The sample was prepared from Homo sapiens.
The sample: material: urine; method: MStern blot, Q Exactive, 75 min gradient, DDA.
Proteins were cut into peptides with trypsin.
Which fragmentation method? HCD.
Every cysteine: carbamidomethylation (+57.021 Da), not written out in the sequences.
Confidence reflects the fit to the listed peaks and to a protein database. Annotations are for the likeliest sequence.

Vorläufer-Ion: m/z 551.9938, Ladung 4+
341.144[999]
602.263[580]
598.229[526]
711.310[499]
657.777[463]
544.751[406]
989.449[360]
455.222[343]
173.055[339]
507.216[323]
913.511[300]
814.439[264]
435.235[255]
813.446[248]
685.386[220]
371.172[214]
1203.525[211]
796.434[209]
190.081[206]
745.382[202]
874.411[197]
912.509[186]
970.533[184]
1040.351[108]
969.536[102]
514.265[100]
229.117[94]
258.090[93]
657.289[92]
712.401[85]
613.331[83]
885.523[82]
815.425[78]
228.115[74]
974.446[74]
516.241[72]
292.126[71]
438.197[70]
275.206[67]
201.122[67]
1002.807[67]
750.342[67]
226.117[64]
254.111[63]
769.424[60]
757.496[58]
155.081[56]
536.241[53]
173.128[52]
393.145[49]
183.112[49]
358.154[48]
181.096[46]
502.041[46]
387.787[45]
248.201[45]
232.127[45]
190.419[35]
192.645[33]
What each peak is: b4 = 341.144, y10++ = 602.263, b6 = 598.229, b7 = 711.310, y11-NH3++ = 657.777, y9++ = 544.751, N[+0.9840]G internal = 173.055, y3 = 435.235, y5 = 685.386, PCL internal = 371.172, y10 = 1203.525, PC internal = 258.090, y11-H2O++ = 657.289, y7 = 974.446, y8++ = 516.241, YQ internal = 292.126, b5 = 438.197, y2 = 275.206, b3 = 226.117, b2 = 155.081, y9-NH3++ = 536.241
Best candidate: PGADPCLYQN[+0.9840]GGCEHICKK
Assignment confidence: almost certain
Mods: deamidation on N10
Molecular formula: C91H141N27O31S3
Calculated monoisotopic mass: 2203.9449 Da
Explained intensity: 54%
Cleavages seen: 13 of 18
From protein: Pro-epidermal growth factor (EGF, P01133)
Residues: 740-758
Species: Homo sapiens
Order not shown by the fragments: P1-G2, Y8-Q9, C13-E14, H15-I16